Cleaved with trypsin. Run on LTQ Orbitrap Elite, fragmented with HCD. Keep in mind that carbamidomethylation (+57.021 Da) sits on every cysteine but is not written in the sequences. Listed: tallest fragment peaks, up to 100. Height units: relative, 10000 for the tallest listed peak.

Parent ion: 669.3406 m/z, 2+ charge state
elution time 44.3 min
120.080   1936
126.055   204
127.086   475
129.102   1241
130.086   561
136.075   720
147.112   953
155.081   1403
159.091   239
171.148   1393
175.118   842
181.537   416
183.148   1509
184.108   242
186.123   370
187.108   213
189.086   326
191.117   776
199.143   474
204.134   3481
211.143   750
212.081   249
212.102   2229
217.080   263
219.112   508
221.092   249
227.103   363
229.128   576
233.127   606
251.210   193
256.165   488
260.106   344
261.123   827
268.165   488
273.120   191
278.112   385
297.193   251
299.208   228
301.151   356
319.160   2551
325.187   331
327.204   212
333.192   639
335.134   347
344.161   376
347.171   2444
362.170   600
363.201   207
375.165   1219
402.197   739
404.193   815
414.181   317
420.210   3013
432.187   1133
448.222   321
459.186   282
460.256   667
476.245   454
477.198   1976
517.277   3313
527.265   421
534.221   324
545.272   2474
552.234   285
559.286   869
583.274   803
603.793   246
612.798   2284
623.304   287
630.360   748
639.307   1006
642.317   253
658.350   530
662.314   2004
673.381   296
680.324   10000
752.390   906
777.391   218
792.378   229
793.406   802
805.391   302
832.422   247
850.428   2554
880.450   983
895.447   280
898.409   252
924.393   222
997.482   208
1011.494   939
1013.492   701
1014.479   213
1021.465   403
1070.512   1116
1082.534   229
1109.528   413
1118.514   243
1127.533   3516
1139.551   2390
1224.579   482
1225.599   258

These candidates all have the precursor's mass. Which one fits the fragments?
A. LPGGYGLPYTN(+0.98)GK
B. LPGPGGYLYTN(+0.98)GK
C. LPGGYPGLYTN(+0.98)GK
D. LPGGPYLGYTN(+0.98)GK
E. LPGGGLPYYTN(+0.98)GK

LPGGYGLPYTN(+0.98)GK, choice A. The b and y ion matches total 18 for A, 12 for B, 15 for C, 13 for D and 13 for E.

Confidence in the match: 99%
Peak assignments:
y1: 147.112
y2: 204.134
y3: 319.160
y4: 420.210
y5: 583.274
y6: 680.324
y7: 793.406
y8: 850.428
y9: 1013.492
y10: 1070.512
y11: 1127.533
y12: 1224.579
y12 2+: 612.798
b2: 211.143
b3: 268.165
b4: 325.187
b6: 545.272
b7: 658.350
y1-H2O: 129.102
y1-NH3: 130.086
y2-H2O: 186.123
y2-NH3: 187.108
y3-H2O: 301.151
y4-H2O: 402.197
y6-H2O: 662.314
y8-H2O: 832.422
y11-H2O: 1109.528
y12-H2O 2+: 603.793
b6-H2O: 527.265
a2: 183.148
a4: 297.193
a6: 517.277
a7: 630.360
PG-CO internal: 127.086
PG internal: 155.081
TN(+0.98)-CO internal: 189.086
PGG internal: 212.102
TN(+0.98) internal: 217.080
GY internal: 221.092
PY-CO internal: 233.127
PY internal: 261.123
GGY internal: 278.112
GGYG internal: 335.134
PYT-H2O internal: 344.161
PYT internal: 362.170
PGGY internal: 375.165
PGGYG internal: 432.187
PYTN(+0.98) internal: 477.198
PYTN(+0.98)G internal: 534.221
Imm-Y: 136.075